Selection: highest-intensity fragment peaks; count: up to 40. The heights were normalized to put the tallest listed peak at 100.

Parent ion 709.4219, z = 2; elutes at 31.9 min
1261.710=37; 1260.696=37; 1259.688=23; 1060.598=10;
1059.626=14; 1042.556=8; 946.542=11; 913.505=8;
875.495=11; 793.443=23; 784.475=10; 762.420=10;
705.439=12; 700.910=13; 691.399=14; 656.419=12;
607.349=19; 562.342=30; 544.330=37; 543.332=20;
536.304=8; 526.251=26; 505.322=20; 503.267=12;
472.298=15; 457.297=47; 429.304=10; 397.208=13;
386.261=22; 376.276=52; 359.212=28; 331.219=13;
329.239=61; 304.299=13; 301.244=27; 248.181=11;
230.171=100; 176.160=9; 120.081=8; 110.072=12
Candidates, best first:
1. (+229.16)-ELALQEEK(+229.16) [0.80]
2. (+229.16)-EIALQEEK(+229.16) [0.20]
Interpreted peaks under the best match: 230.171 [tag ion], 331.219 [a1], 359.212 [b1], 376.276 [y1], 472.298 [b2], 505.322 [y2], 543.332 [b3], 656.419 [b4], 700.910 [precursor-NH3^2+], 762.420 [y4], 784.475 [b5], 875.495 [y5], 913.505 [b6], 946.542 [y6], 1042.556 [b7], 1059.626 [y7]

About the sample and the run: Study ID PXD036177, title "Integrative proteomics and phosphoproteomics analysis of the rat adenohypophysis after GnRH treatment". Sample: Rattus norvegicus. Protein digestion was performed with trypsin. Run on Q Exactive HF, fragmented with HCD.